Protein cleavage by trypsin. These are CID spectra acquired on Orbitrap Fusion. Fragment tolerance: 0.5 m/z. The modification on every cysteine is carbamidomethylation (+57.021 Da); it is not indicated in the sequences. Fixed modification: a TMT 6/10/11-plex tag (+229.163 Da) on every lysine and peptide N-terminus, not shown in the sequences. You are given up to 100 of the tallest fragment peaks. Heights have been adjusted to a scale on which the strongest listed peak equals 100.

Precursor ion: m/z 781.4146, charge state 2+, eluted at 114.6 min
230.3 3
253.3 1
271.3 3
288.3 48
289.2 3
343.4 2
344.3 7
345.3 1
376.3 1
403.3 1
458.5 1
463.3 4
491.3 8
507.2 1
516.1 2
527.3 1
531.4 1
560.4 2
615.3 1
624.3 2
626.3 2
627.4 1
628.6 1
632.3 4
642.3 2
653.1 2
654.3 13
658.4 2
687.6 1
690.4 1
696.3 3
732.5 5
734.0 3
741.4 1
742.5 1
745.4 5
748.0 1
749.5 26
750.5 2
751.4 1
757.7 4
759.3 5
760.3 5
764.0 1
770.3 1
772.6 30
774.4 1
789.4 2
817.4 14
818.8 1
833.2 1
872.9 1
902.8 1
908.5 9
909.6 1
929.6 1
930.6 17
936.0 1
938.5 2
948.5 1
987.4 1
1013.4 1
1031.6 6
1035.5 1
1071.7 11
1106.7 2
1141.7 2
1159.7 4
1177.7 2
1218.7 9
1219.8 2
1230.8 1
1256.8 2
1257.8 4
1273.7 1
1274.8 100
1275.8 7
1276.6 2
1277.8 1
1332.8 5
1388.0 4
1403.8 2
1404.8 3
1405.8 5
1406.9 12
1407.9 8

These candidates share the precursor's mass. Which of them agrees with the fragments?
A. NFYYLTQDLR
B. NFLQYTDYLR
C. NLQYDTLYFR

NFYYLTQDLR, candidate A. The matched b and y ions number 17 for A, 8 for B and 4 for C.

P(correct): 99%
Peak annotations:
- 288.3: y2 +LR
- 632.3: y5 +TQD
- 745.4: y6 +L
- 908.5: y7 +Y
- 1071.7: y8 +Y
- 1218.7: y9 +F
- 344.3: b1 +N
- 491.3: b2 +F
- 654.3: b3 +Y
- 817.4: b4 +Y
- 930.6: b5 +L
- 1031.6: b6 +T
- 1159.7: b7 +Q
- 1274.8: b8 +D
- 1388.0: b9 +L
- 271.3: y2-NH3
- 1256.8: b8-H2O
- 1257.8: b8-NH3
- 463.3: a2
- 626.3: a3
- 789.4: a4
- 772.6: precursor-H2O++
- 909.6: y7 M+1
- 1219.8: y9 M+1
- 1275.8: b8 M+1